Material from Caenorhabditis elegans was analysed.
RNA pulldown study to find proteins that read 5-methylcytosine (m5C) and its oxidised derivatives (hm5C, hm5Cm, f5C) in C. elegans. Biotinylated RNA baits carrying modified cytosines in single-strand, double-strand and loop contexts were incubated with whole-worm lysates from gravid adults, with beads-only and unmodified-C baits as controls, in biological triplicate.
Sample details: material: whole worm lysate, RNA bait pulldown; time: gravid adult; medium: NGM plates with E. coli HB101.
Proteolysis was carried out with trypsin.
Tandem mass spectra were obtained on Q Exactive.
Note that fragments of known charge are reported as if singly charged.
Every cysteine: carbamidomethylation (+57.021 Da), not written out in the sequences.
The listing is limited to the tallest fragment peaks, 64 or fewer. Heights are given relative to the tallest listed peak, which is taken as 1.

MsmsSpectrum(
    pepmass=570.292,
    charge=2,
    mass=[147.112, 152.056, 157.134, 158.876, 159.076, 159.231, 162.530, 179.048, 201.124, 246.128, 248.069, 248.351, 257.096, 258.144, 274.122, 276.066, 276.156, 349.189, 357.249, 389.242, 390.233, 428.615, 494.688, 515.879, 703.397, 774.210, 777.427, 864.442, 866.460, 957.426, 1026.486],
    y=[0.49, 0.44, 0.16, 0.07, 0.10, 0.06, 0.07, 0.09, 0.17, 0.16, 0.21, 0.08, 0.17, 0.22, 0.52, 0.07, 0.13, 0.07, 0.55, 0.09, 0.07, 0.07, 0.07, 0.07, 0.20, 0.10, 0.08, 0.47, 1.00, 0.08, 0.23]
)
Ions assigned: 147.11 is y1, 201.12 is internal-SL, 246.13 is a2, 258.14 is y2-H2O, 274.12 is b2, 276.16 is y2, 389.24 is y3, 703.40 is y6, 864.44 is b7, 866.46 is y7, 1026.49 is y8
Peptide call: LCYNSLIEK 99%
Elemental formula: C50H82N12O16S
Calculated mass: 1138.5692 Da
Intensity explained: 58%
Source protein: WW domain-containing protein ZK1098.1 (prp-40, P34600)
Protein's organism: Caenorhabditis elegans